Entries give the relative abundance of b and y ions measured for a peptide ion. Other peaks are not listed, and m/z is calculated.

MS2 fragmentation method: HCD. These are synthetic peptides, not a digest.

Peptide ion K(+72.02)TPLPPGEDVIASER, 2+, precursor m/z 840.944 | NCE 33
175.119 16 y1
302.171 16 b2
304.162 2 y2
399.224 7 b3
512.308 7 b4
536.767 10 y10 2+
585.293 100 y11 2+
609.361 2 b5
674.383 5 y6
690.362 3 y13 2+
789.410 3 y7
975.474 6 y9
1072.527 16 y10
1169.580 74 y11
1282.664 3 y12
1379.717 26 y13

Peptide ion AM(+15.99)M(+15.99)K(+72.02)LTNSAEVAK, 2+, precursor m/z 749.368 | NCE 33
147.113 56 y1
218.150 88 y2
219.080 42 b2
317.218 36 y3
366.115 24 b3
446.261 19 y4
517.298 13 y5
566.231 16 b4
604.330 19 y6
640.332 17 y11 2+
676.315 7 b12 2+
679.315 16 b5
718.373 21 y7
780.363 12 b6
819.421 100 y8
932.505 75 y9
981.438 10 b8
1132.621 52 y10
1279.656 27 y11

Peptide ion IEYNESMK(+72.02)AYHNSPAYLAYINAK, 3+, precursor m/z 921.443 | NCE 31
147.113 7 y1
218.150 15 y2
243.134 100 b2
332.193 33 y3
406.197 8 b3
445.277 16 y4
478.266 1 y8 2+
520.240 3 b4
562.311 6 y10 2+
605.827 1 y11 2+
608.340 17 y5
649.283 3 b5
679.377 20 y6
731.378 8 y13 2+
736.315 1 b6
776.840 1 b12 2+
792.461 14 y7
812.910 3 y14 2+
820.357 1 b13 2+
848.428 3 y15 2+
904.401 12 b15 2+
948.486 10 y16 2+
955.525 11 y8
985.933 1 b16 2+
1014.006 8 y17 2+
1057.522 16 y18 2+
1067.471 2 b8
1122.044 12 y19 2+
1123.615 15 y10
1138.509 2 b9
1159.525 2 b19 2+
1179.065 18 y20 2+
1210.647 8 y11
1260.597 16 y21 2+
1308.607 2 b22 2+
1324.690 8 y12
1325.118 2 y22 2+
1438.631 1 b11
1461.749 9 y13
1624.812 5 y14
1639.706 1 b13
1695.849 2 y15
1807.796 1 b15

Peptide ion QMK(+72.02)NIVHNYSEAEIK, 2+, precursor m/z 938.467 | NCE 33
147.113 73 y1
260.197 93 y2
389.239 16 y3
460.277 40 y4
545.762 9 y9 2+
676.351 22 y6
839.415 26 y7
874.438 11 y14 2+
953.457 50 y8
1090.516 100 y9
1189.585 66 y10
1616.737 32 b13